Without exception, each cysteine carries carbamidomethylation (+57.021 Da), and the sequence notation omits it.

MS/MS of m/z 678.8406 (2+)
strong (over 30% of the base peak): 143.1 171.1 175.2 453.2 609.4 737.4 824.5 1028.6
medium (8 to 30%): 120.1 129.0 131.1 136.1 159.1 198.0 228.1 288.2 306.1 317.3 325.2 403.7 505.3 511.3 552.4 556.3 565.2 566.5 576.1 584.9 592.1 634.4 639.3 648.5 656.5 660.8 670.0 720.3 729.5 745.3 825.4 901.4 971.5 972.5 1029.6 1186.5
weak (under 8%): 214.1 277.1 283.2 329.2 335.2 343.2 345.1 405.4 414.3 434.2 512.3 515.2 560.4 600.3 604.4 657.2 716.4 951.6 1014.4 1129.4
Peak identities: F immonium at 120.1; a2+ at 143.1; b2+ at 171.1; y1+ at 175.2; b3+ at 228.1; b4+ at 329.2; b6-H2O+ at 515.2; y10-H2O++ at 556.3; b7+ at 604.4; y12-H2O++ at 634.4; parent-H2O++ at 670.0; y7+ at 824.5; y7+ isotope at 825.4; y8+ at 971.5; y8+ isotope at 972.5; y9+ at 1028.6; y9+ isotope at 1029.6; y11+ at 1186.5
Putative peptide: AVGTGFAQGVFM[Oxidation]R
Confidence in the match: 99%
PTMs: oxidation on M12
Molecular formula: C60H93N17O17S
Mass error: +0.8 ppm
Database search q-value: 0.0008
Observed mass: 1355.667 Da
Residues the ladder does not order: A1-V2, Q8-M12

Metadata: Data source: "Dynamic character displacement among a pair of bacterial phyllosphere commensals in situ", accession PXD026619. Species in the dataset: Rhizobium sp. Leaf68 and Sphingomonas sp. Leaf257. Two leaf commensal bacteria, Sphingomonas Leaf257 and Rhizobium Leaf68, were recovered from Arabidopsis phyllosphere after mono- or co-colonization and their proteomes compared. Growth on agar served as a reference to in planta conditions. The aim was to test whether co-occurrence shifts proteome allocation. The sample was digested using trypsin. Fragment spectra were generated by HCD and measured on Orbitrap Fusion. Fragment masses are of low resolution, good to about 0.5 m/z.